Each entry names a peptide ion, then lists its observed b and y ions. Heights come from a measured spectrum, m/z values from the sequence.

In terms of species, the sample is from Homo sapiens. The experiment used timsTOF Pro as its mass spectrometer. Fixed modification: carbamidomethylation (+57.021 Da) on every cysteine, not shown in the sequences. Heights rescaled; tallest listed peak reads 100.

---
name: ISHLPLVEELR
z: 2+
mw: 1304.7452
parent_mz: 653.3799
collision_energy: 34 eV
peak_list:
- [288.203, 23, "y2"]
- [338.182, 59, "b3"]
- [417.246, 25, "y3"]
- [451.266, 49, "b4"]
- [546.288, 45, "y4"]
- [661.403, 39, "b6"]
- [758.441, 22, "y6"]
- [855.493, 100, "y7"]
- [968.578, 16, "y8"]

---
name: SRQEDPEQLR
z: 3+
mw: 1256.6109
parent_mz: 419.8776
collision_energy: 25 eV
peak_list:
- [288.203, 69, "y2"]
- [321.682, 71, "y5^2"]
- [416.262, 62, "y3"]
- [501.242, 71, "b4"]
- [545.304, 57, "y4"]
- [616.269, 100, "b5"]
- [642.357, 29, "y5"]
- [713.321, 57, "b6"]
- [842.364, 61, "b7"]

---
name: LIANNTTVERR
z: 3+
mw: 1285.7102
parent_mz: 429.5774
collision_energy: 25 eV
peak_list:
- [280.169, 32, "y4^2"]
- [331.220, 14, "y2"]
- [381.217, 31, "y6^2"]
- [438.238, 21, "y7^2"]
- [460.263, 12, "y3"]
- [495.260, 33, "y8^2"]
- [530.778, 100, "y9^2"]
- [559.331, 21, "y4"]
- [587.320, 41, "y10^2"]
- [660.379, 16, "y5"]
- [761.426, 15, "y6"]
- [989.512, 16, "y8"]

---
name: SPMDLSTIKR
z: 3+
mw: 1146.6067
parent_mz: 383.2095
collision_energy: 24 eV
peak_list:
- [303.214, 69, "y2"]
- [359.235, 33, "y6^2"]
- [416.298, 37, "y3"]
- [416.748, 50, "y7^2"]
- [431.159, 45, "b4"]
- [482.268, 34, "y8^2"]
- [517.346, 100, "y4"]
- [544.244, 48, "b5"]
- [604.378, 87, "y5"]
- [717.462, 51, "y6"]
- [832.489, 47, "y7"]
- [963.529, 48, "y8"]

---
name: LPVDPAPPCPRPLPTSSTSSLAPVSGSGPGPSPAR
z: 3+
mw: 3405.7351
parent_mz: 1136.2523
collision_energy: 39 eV
peak_list:
- [425.239, 41, "b4"]
- [583.302, 97, "y13^2"]
- [593.329, 56, "b6"]
- [681.368, 46, "y7"]
- [942.488, 100, "b18^2"]
- [1121.580, 49, "b22^2"]
- [1165.596, 70, "y13"]
- [1236.633, 23, "y14"]
- [1407.714, 62, "y29^2"]
- [1491.759, 61, "y31^2"]

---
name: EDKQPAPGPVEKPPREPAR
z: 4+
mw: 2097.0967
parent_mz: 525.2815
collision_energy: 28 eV
peak_list:
- [299.645, 5, "b5^2"]
- [343.209, 60, "y3"]
- [373.172, 69, "b3"]
- [411.733, 42, "y7^2"]
- [472.251, 73, "y4"]
- [475.780, 51, "y8^2"]
- [501.230, 55, "b4"]
- [540.301, 60, "y9^2"]
- [589.836, 75, "y10^2"]
- [598.283, 67, "b5"]
- [628.353, 57, "y5"]
- [638.362, 72, "y11^2"]
- [666.873, 40, "y12^2"]
- [669.320, 51, "b6"]
- [715.399, 100, "y13^2"]
- [725.405, 39, "y6"]
- [822.458, 22, "y7"]
- [823.394, 38, "b8"]
- [950.553, 18, "y8"]
- [1178.664, 13, "y10"]

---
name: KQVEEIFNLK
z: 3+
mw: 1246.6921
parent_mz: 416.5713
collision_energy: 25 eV
peak_list:
- [260.197, 46, "y2"]
- [261.158, 34, "y4^2"]
- [356.229, 25, "b3"]
- [374.240, 28, "y3"]
- [485.272, 100, "b4"]
- [521.308, 59, "y4"]
- [614.314, 24, "b5"]
- [634.392, 88, "y5"]
- [763.435, 12, "y6"]

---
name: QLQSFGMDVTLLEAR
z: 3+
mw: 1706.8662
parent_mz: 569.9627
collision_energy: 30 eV
peak_list:
- [242.150, 44, "b2"]
- [351.711, 71, "y6^2"]
- [370.208, 74, "b3"]
- [375.199, 41, "y3"]
- [457.241, 46, "b4"]
- [488.283, 96, "y4"]
- [601.367, 88, "y5"]
- [604.309, 47, "b5"]
- [626.324, 45, "y11^2"]
- [661.330, 68, "b6"]
- [702.414, 100, "y6"]
- [792.371, 84, "b7"]
- [801.483, 29, "y7"]
- [907.398, 7, "b8"]
- [916.510, 26, "y8"]
- [1006.466, 26, "b9"]

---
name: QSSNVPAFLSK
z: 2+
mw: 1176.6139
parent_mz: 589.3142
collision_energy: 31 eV
peak_list:
- [303.130, 74, "b3"]
- [347.229, 81, "y3"]
- [494.297, 81, "y4"]
- [516.241, 100, "b5"]
- [565.334, 93, "y5"]
- [662.387, 78, "y6"]
- [761.456, 41, "y7"]
- [831.400, 64, "b8"]
- [875.499, 20, "y8"]
- [962.531, 67, "y9"]
- [1049.563, 45, "y10"]

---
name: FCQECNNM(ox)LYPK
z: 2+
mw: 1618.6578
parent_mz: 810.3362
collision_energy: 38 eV
peak_list:
- [244.166, 100, "y2"]
- [308.106, 55, "b2"]
- [407.229, 72, "y3"]
- [436.165, 18, "b3"]
- [520.313, 41, "y4"]
- [565.208, 56, "b4"]
- [667.348, 29, "y5"]
- [725.238, 57, "b5"]
- [781.391, 42, "y6"]
- [839.281, 23, "b6"]
- [895.434, 36, "y7"]
- [1055.465, 32, "y8"]
- [1184.507, 34, "y9"]

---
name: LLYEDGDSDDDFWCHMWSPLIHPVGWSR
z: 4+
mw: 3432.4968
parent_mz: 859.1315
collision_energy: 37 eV
peak_list:
- [351.190, 100, "y6^2"]
- [390.239, 45, "b3"]
- [505.252, 59, "y4"]
- [581.330, 29, "y10^2"]
- [624.846, 40, "y11^2"]
- [634.308, 24, "b5"]
- [701.373, 52, "y6"]
- [783.406, 49, "y13^2"]
- [838.432, 35, "y7"]
- [951.516, 18, "y8"]

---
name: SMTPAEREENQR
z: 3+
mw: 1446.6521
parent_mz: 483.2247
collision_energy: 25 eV
peak_list:
- [219.080, 25, "b2"]
- [303.178, 38, "y2"]
- [320.127, 67, "b3"]
- [416.207, 52, "y6^2"]
- [417.220, 68, "y3"]
- [480.728, 44, "y7^2"]
- [516.247, 57, "y8^2"]
- [564.773, 100, "y9^2"]
- [615.297, 64, "y10^2"]
- [675.306, 18, "y5"]
- [680.817, 43, "y11^2"]

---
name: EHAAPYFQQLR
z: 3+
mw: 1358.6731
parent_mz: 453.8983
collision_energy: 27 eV
peak_list:
- [253.622, 21, "b5^2"]
- [267.109, 25, "b2"]
- [338.146, 46, "b3"]
- [346.198, 43, "y5^2"]
- [409.183, 30, "b4"]
- [416.262, 30, "y3"]
- [506.236, 14, "b5"]
- [511.775, 7, "y8^2"]
- [544.320, 100, "y4"]
- [669.299, 19, "b6"]
- [691.389, 58, "y5"]
- [816.367, 18, "b7"]
- [854.452, 22, "y6"]

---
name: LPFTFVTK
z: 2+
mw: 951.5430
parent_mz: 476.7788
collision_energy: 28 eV
peak_list:
- [347.229, 85, "y3"]
- [494.297, 71, "y4"]
- [595.345, 72, "y5"]
- [705.397, 66, "b6"]
- [742.413, 100, "y6"]
- [839.466, 54, "y7"]